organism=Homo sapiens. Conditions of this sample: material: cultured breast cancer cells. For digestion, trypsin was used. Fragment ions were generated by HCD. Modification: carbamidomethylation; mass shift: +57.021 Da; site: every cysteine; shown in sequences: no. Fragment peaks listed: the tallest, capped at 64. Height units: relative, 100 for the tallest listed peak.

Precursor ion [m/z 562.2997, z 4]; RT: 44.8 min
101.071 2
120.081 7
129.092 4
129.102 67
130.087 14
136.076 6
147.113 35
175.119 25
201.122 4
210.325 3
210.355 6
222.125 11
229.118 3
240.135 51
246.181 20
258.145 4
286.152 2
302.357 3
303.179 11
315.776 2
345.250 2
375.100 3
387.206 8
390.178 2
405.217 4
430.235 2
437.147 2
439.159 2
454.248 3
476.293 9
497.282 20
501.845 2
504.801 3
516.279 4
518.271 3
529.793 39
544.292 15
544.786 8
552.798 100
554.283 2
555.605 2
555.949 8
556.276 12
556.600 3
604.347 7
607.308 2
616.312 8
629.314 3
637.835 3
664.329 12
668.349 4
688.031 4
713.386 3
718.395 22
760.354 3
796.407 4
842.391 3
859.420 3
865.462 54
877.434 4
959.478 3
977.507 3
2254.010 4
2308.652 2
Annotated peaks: imm Q 101.07 | imm F 120.08 | y1-H2O 129.10 | y1-NH3 130.09 | y1 147.11 | internal EK-H2O 240.14 | y2 246.18 | internal EK 258.15 | internal ER 286.15 | y3 345.25 | internal EKF-H2O 387.21 | internal FNQ 390.18 | internal EKF 405.22 | y4 476.29 | y8++ 497.28 | internal KFNQ 518.27 | y9-H2O++ 552.80 | y5 604.35 | y6 718.40 | y7 865.46
Leading candidate: LQLELNQEREKFNQMVVK
Confidence: 90%
Lower-ranked matches: none in contention
Elemental formula: C98H164N28O30S | Cleavages seen: 8 of 17 | From protein: Rho-associated protein kinase 1 (ROCK1, Q13464) | Position in protein: 1037-1054 | Measured neutral mass: 2245.170 Da